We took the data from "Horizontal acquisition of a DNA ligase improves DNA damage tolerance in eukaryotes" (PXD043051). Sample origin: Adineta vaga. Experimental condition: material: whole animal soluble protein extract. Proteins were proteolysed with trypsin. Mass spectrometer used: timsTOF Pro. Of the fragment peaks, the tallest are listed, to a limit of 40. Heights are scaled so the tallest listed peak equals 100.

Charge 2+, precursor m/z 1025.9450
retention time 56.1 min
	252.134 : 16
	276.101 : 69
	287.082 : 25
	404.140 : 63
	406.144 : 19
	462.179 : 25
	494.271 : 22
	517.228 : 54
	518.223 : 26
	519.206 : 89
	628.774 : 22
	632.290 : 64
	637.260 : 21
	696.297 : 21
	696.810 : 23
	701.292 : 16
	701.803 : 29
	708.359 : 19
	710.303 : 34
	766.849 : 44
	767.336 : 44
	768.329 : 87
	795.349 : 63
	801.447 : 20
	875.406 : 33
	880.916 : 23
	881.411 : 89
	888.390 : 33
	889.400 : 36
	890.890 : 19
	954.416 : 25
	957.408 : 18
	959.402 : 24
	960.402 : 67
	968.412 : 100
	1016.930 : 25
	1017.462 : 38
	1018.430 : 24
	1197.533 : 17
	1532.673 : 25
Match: QATSHENLC[+57.0215]QSYIGWC[+57.0215]P
Estimated confidence: 99%
Next best: none in contention
Modifications: carbamidomethylation on C9 and carbamidomethylation on C16 | Molecular formula: C87H127N25O29S2 | Backbone bonds with an ion: 8 of 16 | Specificity: one end was not made by the enzyme | Stretches of unproven order: Q1-N7, C9-S11
Fragment matches: y2 276.101; y3 462.179; y4 519.206; y5 632.290; y6 795.349; b7 768.329; b8 881.411; b11 2+ 628.774; b12 2+ 710.303; b13 1532.673; b13 2+ 766.849; b15 2+ 888.390; b16 2+ 968.412; b6-NH3 637.260; b12-H2O 2+ 701.292; b16-H2O 2+ 959.402; parent-H2O 2+ 1016.930; internal-GWC[+57.0215] 404.140